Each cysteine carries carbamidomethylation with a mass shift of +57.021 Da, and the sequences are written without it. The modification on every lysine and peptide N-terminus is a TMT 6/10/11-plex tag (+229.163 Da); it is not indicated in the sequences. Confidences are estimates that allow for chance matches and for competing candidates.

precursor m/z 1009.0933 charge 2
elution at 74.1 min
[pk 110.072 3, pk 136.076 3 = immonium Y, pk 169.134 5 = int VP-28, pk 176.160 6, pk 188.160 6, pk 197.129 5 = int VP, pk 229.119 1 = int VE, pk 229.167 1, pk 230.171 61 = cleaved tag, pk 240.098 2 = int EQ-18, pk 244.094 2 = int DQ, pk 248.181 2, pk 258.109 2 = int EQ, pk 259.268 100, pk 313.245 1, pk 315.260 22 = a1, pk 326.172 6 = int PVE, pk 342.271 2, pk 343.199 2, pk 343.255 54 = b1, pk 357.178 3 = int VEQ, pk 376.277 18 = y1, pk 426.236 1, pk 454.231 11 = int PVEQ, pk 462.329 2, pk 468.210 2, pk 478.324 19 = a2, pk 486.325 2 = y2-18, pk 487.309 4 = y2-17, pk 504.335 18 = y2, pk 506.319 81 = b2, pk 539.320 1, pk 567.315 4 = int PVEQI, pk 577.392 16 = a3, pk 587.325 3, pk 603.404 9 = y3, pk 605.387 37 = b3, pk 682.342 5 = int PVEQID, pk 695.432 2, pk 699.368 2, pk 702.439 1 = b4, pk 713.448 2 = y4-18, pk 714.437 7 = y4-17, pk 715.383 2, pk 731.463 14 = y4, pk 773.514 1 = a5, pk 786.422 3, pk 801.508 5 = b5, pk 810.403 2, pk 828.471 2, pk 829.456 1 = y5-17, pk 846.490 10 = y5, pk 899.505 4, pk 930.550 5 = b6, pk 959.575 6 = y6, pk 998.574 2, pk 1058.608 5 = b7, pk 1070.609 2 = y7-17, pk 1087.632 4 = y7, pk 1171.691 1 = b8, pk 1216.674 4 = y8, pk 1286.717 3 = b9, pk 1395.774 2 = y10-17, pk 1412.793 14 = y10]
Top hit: LYVPVEQIDQVQK
Assignment confidence: very high, 99%
Runners-up: none found
Elemental formula: C87[13C]8H155N19[15N]2O26
Precursor mass error: +2.9 ppm
Protein's organism: Bacillus subtilis
Order not shown by the fragments: none

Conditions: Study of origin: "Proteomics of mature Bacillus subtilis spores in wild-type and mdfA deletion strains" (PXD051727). The analysed material came from Bacillus subtilis PY79. Sample details: strain: PY79; material: mature spores; extract: high pH reversed-phase peptide fraction; fraction: 4. Digested with trypsin. Mass spectrometer used: Orbitrap Fusion.